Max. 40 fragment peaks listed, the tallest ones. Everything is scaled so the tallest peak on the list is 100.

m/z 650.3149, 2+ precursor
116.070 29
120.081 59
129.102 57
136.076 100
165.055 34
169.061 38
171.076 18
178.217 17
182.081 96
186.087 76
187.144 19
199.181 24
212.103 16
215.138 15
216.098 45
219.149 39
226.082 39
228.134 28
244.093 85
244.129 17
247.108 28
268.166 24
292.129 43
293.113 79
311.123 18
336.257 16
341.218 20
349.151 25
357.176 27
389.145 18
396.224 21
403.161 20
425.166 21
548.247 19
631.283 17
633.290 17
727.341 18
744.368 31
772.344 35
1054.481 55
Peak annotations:
136.076,imm. Y
182.081,y1
293.113,y2-H2O
186.087,b2
169.061,b2-NH3
744.368,b7-H2O
357.176,int INE
349.151,b3
425.166,y3
341.218,int LIN
548.247,b5
311.123,y2
631.283,b6-H2O
Putative peptide: GQYQATLINEY
Assignment confidence: firm
Next best: none in contention
Modified residues: none; Chemical formula: C58H86N14O20; Monoisotopic mass: 1298.6143 Da; Precursor error: +0.7 ppm; Share of listed intensity explained: 40%; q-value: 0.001; Protein match: Calcium homeostasis endoplasmic reticulum protein (CHERP, Q8IWX8); Location: 289-299

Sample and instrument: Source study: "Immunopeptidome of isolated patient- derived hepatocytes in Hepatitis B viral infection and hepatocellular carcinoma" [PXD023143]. The biological source of the sample is Homo sapiens. Digestion protocol: none (no protease). MS2 spectra: HCD, acquired on Orbitrap Fusion Lumos.